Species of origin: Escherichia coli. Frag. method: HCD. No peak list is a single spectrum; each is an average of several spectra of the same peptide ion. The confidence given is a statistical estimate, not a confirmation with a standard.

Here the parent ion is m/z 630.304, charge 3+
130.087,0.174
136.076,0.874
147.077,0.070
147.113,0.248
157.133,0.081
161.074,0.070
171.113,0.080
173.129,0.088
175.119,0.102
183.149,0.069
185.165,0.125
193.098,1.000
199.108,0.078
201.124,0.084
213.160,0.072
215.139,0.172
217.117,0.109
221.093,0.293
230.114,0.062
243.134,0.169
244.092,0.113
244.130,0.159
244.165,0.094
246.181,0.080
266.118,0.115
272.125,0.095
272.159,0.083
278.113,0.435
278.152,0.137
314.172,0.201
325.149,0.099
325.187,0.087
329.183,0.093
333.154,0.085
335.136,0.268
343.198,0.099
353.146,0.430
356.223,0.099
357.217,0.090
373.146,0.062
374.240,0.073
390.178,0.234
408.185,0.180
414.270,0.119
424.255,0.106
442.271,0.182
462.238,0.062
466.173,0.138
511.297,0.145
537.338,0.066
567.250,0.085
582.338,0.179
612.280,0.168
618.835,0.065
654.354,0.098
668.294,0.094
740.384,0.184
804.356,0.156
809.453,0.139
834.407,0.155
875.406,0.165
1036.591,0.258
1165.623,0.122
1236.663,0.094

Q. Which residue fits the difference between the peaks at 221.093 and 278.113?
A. The spacing of 57.020 matches glycine (G), whose residue mass is 57.021.

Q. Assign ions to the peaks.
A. 147.113 [y1 +K], 246.181 [y2 +V], 374.240 [y3 +Q], 511.297 [y4 +H], 582.338 [y5 +A], 809.453 [y7 +NI], 221.093 [b2 +GY], 278.113 [b3 +G], 466.173 [b5 +MG], 130.087 [y1-NH3], 356.223 [y3-H2O], 357.217 [y3-NH3], 193.098 [a2], 244.092 [int(GDA)], 272.125 [int(AAE)], 136.076 [Imm-Y]

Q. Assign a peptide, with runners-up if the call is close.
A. GYGMGDAAEGK[+43.0058]NIAHQVK - 95%; or [+43.0058]-GYGMGDAAEGKNIAHQVK - 5%
Too few site-determining ions to place the modification firmly.

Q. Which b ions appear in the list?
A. b2, b3 and b5.

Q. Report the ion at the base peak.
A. m/z 193.098 is due to a2, that is, the first 2 residues (GY), charge 1+, minus CO.